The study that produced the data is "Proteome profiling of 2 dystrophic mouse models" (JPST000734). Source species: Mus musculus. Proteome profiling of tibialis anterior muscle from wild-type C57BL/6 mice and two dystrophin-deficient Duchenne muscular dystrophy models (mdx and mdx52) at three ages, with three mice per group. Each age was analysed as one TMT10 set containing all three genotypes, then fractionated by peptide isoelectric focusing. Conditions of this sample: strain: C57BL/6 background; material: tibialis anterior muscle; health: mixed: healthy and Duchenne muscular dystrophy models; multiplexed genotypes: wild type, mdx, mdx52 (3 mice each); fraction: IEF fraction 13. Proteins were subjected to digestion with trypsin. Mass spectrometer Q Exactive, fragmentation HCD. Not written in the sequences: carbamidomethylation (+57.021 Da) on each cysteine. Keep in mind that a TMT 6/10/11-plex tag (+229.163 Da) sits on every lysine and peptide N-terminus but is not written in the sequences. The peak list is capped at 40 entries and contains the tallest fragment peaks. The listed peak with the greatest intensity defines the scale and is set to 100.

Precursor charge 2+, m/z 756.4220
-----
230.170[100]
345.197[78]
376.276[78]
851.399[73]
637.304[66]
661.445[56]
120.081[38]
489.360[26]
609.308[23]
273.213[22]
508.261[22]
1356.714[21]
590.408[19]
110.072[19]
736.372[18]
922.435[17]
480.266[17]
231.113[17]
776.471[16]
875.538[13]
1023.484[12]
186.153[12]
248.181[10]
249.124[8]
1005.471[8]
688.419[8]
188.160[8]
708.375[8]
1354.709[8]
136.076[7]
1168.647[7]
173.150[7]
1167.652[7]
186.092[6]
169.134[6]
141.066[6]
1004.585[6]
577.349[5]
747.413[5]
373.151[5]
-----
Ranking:
#1 DYEVDATLK, 99%
Modifications: only the fixed ones
Precursor mass error: +0.6 ppm
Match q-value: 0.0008
Source protein: Collagen alpha-2(I) chain (Col1a2, Q01149)
Neutral mass: 1510.829 Da
Order taken from the database: none
Fragment annotation: 136.076 imm(Y) | 230.170 intact tag | 345.197 b(1) | 376.276 y(1) | 480.266 a(2) | 489.360 y(2) | 508.261 b(2) | 590.408 y(3) | 609.308 a(3) | 637.304 b(3) | 661.445 y(4) | 708.375 a(4) | 736.372 b(4) | 747.413 precursor-18^2 | 776.471 y(5) | 851.399 b(5) | 875.538 y(6) | 922.435 b(6) | 1004.585 y(7) | 1005.471 b(7)-18 | 1023.484 b(7) | 1167.652 y(8) | 1168.647 y(8) 13C